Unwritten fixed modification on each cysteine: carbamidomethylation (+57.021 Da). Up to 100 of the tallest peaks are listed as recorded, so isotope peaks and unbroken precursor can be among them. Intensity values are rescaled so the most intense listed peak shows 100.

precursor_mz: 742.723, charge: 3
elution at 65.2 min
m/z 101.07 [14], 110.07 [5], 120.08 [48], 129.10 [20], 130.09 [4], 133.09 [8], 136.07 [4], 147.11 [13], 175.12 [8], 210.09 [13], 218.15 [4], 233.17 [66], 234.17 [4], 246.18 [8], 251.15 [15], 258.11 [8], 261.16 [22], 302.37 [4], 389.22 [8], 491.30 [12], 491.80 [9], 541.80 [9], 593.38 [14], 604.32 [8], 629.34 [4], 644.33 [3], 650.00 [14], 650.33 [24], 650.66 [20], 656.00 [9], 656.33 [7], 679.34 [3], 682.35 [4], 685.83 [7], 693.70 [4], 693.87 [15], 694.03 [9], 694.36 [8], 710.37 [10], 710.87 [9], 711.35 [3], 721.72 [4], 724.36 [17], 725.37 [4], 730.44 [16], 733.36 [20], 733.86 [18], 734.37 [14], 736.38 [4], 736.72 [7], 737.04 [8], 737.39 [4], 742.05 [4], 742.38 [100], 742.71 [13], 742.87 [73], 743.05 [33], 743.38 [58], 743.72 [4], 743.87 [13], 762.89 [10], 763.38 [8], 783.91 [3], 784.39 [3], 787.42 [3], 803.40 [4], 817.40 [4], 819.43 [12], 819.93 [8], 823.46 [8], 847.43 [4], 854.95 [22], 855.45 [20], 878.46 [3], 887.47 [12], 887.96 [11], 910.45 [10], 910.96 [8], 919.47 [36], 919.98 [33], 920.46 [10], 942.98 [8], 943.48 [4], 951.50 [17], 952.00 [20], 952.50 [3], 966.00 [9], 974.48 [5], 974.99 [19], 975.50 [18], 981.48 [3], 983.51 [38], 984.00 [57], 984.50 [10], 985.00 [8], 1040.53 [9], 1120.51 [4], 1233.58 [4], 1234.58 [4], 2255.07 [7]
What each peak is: 101.07 (imm Q) | 110.07 (imm H) | 120.08 (imm F) | 129.10 (y1-H2O) | 130.09 (y1-NH3) | 147.11 (y1) | 233.17 (a2) | 234.17 (a2 M+1) | 246.18 (y2) | 251.15 (int. HI) | 258.11 (int. QE) | 261.16 (b2) | 389.22 (b3) | 593.38 (y5) | 656.00 (y16(3+)) | 656.33 (y16(3+) M+1) | 682.35 (b11-H2O(2+)) | 693.70 (y17(3+)) | 694.03 (y17(3+) M+1) | 694.36 (y17(3+) M+2) | 730.44 (y6) | 736.72 (precursor-H2O(3+)) | 762.89 (y12(2+)) | 763.38 (y12(2+) M+1) | 817.40 (b13(2+)) | 819.43 (y13(2+)) | 819.93 (y13(2+) M+1) | 854.95 (y14(2+)) | 855.45 (y14(2+) M+1) | 887.47 (y15-CH4SO(2+)) | 887.96 (y15-CH4SO(2+) M+1) | 910.45 (y15-H2O(2+)) | 910.96 (y15-H2O(2+) M+1) | 919.47 (y15(2+)) | 919.98 (y15(2+) M+1) | 951.50 (y16-CH4SO(2+)) | 952.00 (y16-CH4SO(2+) M+1) | 952.50 (y16-CH4SO(2+) M+2) | 974.48 (y16-H2O(2+)) | 974.99 (y16-NH3(2+)) | 975.50 (y16-NH3(2+) M+1) | 983.51 (y16(2+)) | 1040.53 (b17(2+))
Top candidate: FLQEALTM(ox)RQFDHPHIVK (almost certain)
Intensity explained: 46% | Bonds covered: 10 of 17 | From protein: Focal adhesion kinase 1 (PTK2, Q05397) | Taxon: Homo sapiens | Measured neutral mass: 2225.147 Da

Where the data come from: Biological source: Homo sapiens. enzyme=trypsin. Fragmentation used: HCD.